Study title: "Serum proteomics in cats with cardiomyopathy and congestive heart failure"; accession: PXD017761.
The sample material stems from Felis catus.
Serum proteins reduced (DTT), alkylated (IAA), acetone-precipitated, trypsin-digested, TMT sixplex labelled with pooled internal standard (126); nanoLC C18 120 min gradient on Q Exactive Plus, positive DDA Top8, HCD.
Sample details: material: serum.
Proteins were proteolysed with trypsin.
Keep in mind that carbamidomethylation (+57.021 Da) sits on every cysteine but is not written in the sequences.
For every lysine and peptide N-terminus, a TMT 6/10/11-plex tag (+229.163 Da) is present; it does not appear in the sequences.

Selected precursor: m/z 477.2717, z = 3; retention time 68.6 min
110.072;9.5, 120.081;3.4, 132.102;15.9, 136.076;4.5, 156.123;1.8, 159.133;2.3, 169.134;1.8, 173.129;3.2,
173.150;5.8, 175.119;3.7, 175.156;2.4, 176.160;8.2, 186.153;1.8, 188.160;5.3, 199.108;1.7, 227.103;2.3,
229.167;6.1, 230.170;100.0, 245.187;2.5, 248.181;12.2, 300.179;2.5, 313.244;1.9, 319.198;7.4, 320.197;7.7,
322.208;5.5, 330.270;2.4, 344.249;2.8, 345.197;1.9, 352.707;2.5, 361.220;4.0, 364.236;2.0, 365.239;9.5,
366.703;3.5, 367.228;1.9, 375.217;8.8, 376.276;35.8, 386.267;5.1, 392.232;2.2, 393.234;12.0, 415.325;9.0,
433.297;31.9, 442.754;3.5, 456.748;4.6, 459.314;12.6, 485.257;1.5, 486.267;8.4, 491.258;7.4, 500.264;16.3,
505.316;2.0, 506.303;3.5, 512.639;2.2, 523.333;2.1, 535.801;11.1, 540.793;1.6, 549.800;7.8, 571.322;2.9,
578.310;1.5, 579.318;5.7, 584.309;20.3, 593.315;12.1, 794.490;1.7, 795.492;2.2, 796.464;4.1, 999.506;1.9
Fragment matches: 110.072 is Imm-H, 132.102 is y1, 136.076 is Imm-Y, 230.170 is whole tag, 245.187 is y2, 366.703 is b4-NH3(2+), 375.217 is b4(2+), 456.748 is b5(2+), 491.258 is b6-H2O(2+), 500.264 is b6(2+), 505.316 is b2-H2O, 506.303 is b2-NH3, 523.333 is b2, 540.793 is b7-H2O(2+), 549.800 is b7(2+), 584.309 is b8-H2O(2+), 593.315 is b8(2+)
Interpretation: RHPEYSVSLL - firm
Molecular formula: C62[13C]4H105N16[15N]O18; Theoretical neutral mass: 1428.7928 Da; Precursor error: +0.3 ppm; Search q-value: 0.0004; Organism: Felis catus; Observed mass: 1428.793 Da; Peptide ends: one end was not made by the enzyme